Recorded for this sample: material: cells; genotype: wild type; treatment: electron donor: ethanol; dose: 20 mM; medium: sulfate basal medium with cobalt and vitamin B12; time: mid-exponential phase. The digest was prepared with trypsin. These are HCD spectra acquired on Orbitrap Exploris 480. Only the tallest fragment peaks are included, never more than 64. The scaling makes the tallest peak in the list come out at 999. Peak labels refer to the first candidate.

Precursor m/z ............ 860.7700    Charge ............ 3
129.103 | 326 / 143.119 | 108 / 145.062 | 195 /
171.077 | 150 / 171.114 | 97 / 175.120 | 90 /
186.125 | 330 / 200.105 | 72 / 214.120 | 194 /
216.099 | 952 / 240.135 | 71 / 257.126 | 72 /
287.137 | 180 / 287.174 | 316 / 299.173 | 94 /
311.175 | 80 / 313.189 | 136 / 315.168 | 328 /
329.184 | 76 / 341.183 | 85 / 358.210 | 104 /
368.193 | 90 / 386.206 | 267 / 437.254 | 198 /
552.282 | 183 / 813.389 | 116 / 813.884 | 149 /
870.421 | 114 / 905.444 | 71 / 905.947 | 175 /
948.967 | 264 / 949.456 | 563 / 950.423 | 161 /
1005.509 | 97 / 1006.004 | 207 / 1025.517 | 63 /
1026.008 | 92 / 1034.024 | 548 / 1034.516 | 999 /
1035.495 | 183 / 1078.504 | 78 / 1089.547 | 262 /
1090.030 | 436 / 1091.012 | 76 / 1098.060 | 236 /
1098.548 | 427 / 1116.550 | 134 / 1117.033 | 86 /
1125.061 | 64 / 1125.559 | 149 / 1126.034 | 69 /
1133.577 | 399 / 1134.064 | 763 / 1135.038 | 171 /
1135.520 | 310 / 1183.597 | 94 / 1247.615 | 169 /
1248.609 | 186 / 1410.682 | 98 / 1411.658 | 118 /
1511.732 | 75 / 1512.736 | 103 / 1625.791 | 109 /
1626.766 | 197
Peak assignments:
ion	m/z
b2	145.062
y1	175.120
b3	216.099
AQG internal	257.126
a4	287.174
VAQ internal	299.173
INT-H2O internal	311.175
b4	315.168
INT internal	329.184
a5	358.210
b5-H2O	368.193
b5	386.206
y3	437.254
y4	552.282
y14 2+	813.389
y14 2+ isotope	813.884
y16 2+	905.444
y17 2+	948.967
y18 2+	1005.509
b21-H2O 2+	1006.004
y19-NH3 2+	1025.517
y19 2+	1034.024
y19 2+ isotope	1034.516
y20-NH3 2+	1089.547
y20 2+	1098.060
y21-NH3 2+	1125.061
y21-NH3 2+ isotope	1125.559
y21 2+	1133.577
y11	1247.615
y11 isotope	1248.609
y12	1410.682
y13	1511.732
y13 isotope	1512.736
y14	1625.791
Likeliest peptide: SGAVAQGLSAINTYLGKND[Dehydrated]ADDYVR
Certainty: 40%
Alternative assignments: SGAVAQGLSAINTYLGKNDAD[Dehydrated]DYVR [40%]; other [20%]